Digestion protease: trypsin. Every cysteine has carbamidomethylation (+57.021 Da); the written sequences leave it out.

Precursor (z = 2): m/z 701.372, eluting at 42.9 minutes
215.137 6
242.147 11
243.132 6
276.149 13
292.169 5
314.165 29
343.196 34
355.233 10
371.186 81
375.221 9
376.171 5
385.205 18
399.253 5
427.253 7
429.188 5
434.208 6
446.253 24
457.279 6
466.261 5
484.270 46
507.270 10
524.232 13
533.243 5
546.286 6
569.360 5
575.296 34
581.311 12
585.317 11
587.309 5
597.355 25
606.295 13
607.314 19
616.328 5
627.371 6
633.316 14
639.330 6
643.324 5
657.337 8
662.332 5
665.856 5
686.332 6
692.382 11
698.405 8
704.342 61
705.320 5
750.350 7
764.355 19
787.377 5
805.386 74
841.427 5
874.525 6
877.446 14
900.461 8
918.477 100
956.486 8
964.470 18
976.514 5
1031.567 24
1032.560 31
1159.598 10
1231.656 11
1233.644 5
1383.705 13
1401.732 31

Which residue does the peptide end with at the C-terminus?
K (lysine).

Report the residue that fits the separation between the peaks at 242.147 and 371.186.
Measured gap 129.039 versus residue mass 129.043: a match to glutamate (E).

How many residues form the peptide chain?
It has 13 residues.

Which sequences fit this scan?
- AVAEILTEEAVEK [99%]

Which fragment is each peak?
int. LT: 215.137
b3: 242.147
int. EI: 243.132
y2: 276.149
a4: 343.196
b4: 371.186
y3: 375.221
int. AEIL: 427.253
y4: 446.253
b5-H2O: 466.261
b5: 484.270
y9-H2O++: 507.270
a6: 569.360
y5: 575.296
b6: 597.355
y11-H2O++: 607.314
y11++: 616.328
y12-NH3++: 657.337
y12++: 665.856
y6-H2O: 686.332
precursor-H2O++: 692.382
b7: 698.405
y6: 704.342
y7-H2O: 787.377
y7: 805.386
y8-H2O: 900.461
y8: 918.477
b9: 956.486
y9: 1031.567
y11: 1231.656
precursor: 1401.732